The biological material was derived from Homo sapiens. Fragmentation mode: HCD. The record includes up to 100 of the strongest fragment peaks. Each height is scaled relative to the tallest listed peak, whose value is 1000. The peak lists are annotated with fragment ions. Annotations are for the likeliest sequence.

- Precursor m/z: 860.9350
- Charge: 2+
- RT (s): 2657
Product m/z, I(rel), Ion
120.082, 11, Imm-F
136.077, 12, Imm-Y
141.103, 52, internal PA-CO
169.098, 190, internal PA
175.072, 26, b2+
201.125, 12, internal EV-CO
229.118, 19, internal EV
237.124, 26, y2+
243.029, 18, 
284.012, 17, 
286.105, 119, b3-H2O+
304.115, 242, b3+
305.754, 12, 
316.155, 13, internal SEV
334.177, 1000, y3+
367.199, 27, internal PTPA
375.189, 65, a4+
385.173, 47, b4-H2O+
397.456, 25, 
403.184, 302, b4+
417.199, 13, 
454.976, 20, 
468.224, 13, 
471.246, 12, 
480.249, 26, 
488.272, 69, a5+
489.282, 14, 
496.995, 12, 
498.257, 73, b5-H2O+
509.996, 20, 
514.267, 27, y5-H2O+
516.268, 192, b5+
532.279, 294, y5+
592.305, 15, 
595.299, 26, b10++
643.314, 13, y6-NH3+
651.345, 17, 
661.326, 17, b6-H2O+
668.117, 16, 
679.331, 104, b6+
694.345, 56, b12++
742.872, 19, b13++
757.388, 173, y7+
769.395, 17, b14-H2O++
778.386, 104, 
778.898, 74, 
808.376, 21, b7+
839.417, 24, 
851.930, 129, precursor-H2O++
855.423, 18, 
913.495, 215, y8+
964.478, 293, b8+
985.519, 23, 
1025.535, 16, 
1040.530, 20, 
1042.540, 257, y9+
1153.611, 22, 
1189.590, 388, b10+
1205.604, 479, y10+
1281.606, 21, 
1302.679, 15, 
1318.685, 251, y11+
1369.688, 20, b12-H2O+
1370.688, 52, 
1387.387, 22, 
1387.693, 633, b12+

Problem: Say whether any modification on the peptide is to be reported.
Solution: No modification to report.

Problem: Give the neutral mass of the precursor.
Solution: Mass (neutral) 1719.855 Da, computed as (m/z − 1.00728) × 2.

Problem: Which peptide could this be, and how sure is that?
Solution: SSEVLYERPQPTPAF
Reliability: 99%

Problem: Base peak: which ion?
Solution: m/z 334.177 is identified as y3+, representing the last 3 residues (PAF), charge 1+.

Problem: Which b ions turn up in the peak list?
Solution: b2, b3, b4, b5, b6, b7, b8, b10, b12 and b13.